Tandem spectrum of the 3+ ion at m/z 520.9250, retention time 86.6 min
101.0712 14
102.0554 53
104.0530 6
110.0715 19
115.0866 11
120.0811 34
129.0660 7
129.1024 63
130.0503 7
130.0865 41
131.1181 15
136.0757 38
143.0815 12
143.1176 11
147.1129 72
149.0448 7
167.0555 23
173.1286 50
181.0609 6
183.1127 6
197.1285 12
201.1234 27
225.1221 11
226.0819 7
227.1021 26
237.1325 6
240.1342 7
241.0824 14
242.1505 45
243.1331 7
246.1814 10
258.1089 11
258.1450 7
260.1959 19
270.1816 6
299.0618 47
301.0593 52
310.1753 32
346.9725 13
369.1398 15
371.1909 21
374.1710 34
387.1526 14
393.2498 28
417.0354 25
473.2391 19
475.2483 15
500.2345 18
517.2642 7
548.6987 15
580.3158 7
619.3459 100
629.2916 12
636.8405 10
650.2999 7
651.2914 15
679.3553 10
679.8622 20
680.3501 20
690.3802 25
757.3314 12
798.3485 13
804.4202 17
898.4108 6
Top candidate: LQEEQENAPEFVK (99%)
Modified residues: none | Calculated mass: 1559.7468 Da | Precursor error: +4.1 ppm | Taxon: Homo sapiens | Precursor neutral mass: 1559.753 Da
Annotated peaks:
101.0712 14 imm Q
102.0554 53 imm E
104.0530 6 n/a
110.0715 19 n/a
115.0866 11 n/a
120.0811 34 imm F
129.0660 7 n/a
129.1024 63 y1-H2O
130.0503 7 n/a
130.0865 41 y1-NH3
131.1181 15 n/a
136.0757 38 n/a
143.0815 12 n/a
143.1176 11 n/a
147.1129 72 y1
149.0448 7 n/a
167.0555 23 n/a
173.1286 50 n/a
181.0609 6 n/a
183.1127 6 n/a
197.1285 12 y3(2+)
201.1234 27 n/a
225.1221 11 b2-NH3
226.0819 7 n/a
227.1021 26 n/a
237.1325 6 n/a
240.1342 7 n/a
241.0824 14 n/a
242.1505 45 b2
243.1331 7 n/a
246.1814 10 y2
258.1089 11 n/a
258.1450 7 n/a
260.1959 19 n/a
270.1816 6 n/a
299.0618 47 n/a
301.0593 52 n/a
310.1753 32 y5(2+)
346.9725 13 n/a
369.1398 15 internal QEE-H2O
371.1909 21 b3
374.1710 34 internal PEF
387.1526 14 internal QEE
393.2498 28 y3
417.0354 25 n/a
473.2391 19 internal PEFV
475.2483 15 n/a
500.2345 18 b4
517.2642 7 n/a
548.6987 15 n/a
580.3158 7 n/a
619.3459 100 y5
629.2916 12 n/a
636.8405 10 n/a
650.2999 7 n/a
651.2914 15 n/a
679.3553 10 n/a
679.8622 20 n/a
680.3501 20 n/a
690.3802 25 y6
757.3314 12 b6
798.3485 13 n/a
804.4202 17 y7
898.4108 6 n/a

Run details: Species: Homo sapiens. Sample conditions: material: colorectal tissue, microdissected cells (FFPE); clinical group: cancer. Proteins were digested with trypsin. Frag. method: HCD.